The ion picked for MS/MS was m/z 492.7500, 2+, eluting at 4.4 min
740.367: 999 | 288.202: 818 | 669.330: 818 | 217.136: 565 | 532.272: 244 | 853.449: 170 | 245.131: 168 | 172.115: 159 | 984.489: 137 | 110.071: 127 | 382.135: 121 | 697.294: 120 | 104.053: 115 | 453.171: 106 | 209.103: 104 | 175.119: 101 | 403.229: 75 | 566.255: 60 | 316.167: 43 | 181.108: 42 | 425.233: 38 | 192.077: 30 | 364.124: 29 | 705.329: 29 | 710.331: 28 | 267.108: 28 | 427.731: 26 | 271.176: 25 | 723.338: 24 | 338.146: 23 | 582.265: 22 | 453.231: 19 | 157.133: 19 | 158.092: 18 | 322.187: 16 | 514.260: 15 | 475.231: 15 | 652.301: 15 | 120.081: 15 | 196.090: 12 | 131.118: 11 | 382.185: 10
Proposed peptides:
1) MLAHEDLR | near certain, 99%
Modifications: none
Elemental formula: C41H69N13O13S
Calculated mass: 983.4859 Da
Precursor error: -0.4 ppm
Share of listed intensity explained: 93%
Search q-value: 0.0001
Precursor neutral mass: 983.485 Da
Order taken from the database: none
Peak assignments: 175.119 is y1 +R, 288.202 is y2 +L, 403.229 is y3 +D, 532.272 is y4 +E, 669.330 is y5 +H, 740.367 is y6 +A, 853.449 is y7 +L, 245.131 is b2 +ML, 316.167 is b3 +A, 453.231 is b4 +H, 582.265 is b5 +E, 697.294 is b6 +D, 158.092 is y1-NH3, 271.176 is y2-NH3, 514.260 is y4-H2O, 652.301 is y5-NH3, 723.338 is y6-NH3, 217.136 is a2, 425.233 is a4, 984.489 is parent, 181.108 is int AH-CO, 209.103 is int AH, 267.108 is int HE, 322.187 is int LAH, 338.146 is int AHE, 364.124 is int HED-H2O, 382.135 is int HED, 453.171 is int AHED, 104.053 is imm(M), 110.071 is imm(H)

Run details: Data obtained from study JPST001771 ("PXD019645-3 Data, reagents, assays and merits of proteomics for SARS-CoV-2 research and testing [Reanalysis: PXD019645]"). Protease: trypsin. Spectra from Orbitrap Fusion Lumos.